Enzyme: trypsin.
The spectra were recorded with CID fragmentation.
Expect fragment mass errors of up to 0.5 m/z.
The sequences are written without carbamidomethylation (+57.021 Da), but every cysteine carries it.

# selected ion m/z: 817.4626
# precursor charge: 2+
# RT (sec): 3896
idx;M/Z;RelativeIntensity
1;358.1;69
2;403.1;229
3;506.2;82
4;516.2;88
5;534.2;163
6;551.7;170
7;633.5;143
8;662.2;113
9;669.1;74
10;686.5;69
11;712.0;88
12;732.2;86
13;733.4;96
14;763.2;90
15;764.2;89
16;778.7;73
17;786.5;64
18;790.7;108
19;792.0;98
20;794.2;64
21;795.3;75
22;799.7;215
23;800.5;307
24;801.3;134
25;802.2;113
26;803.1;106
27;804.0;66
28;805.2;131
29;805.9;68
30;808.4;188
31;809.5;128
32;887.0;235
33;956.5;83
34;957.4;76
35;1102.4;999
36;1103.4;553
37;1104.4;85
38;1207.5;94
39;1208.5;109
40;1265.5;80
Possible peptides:
#1 VIDVGGGTGFTTLGIVK (tentative)
Observed mass: 1632.911 Da
Assignments: [(808.4, "p-H2O^2+"), (1207.5, "y13")]